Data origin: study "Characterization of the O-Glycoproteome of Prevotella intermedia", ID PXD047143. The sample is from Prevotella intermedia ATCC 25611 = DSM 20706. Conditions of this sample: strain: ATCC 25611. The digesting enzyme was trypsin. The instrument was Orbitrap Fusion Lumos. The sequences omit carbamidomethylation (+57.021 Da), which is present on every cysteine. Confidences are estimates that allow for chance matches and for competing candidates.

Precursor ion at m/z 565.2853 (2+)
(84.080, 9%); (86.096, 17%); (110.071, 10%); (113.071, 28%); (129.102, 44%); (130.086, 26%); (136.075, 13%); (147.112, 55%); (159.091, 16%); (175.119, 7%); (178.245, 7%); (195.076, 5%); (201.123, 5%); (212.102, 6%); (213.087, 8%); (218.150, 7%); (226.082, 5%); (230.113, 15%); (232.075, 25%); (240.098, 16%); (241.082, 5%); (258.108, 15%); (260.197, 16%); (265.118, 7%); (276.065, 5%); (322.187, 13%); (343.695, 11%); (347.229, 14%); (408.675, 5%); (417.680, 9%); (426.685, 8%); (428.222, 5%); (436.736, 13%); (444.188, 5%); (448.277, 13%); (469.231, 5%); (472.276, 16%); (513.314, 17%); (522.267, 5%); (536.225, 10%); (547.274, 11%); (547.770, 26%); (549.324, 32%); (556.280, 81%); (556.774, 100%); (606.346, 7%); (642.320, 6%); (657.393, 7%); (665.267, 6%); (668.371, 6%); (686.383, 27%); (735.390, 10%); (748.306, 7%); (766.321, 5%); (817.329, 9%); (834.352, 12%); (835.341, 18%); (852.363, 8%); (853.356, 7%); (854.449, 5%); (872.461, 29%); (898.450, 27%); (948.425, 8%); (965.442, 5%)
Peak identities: 84.080 immonium K-NH3 | 86.096 immonium L/I | 110.071 immonium H | 129.102 y1-H2O | 130.086 y1-NH3 | 147.112 y1 | 159.091 immonium W | 201.123 int(SI) | 230.113 a2 | 240.098 b2-H2O | 241.082 b2-NH3 | 258.108 b2 | 260.197 y2 | 343.695 y6^2 | 347.229 y3 | 426.685 b7-H2O^2 | 428.222 y7-NH3^2 | 436.736 y7^2 | 444.188 b3 | 448.277 y4 | 549.324 y5 | 556.280 precursor-H2O^2 | 556.774 precursor-NH3^2 | 665.267 b5-NH3 | 668.371 y6-H2O | 686.383 y6 | 766.321 b6-NH3 | 852.363 b7-H2O | 854.449 y7-H2O | 872.461 y7 | 965.442 b8-H2O
Peptide call: QEWHTTSIK - 99%
Modified residues: none; Molecular formula: C50H76N14O16; Theoretical neutral mass: 1128.5564 Da; From protein: Adhesin (CUB97_05085, A0A2M8M8Y7); Neutral mass: 1128.556 Da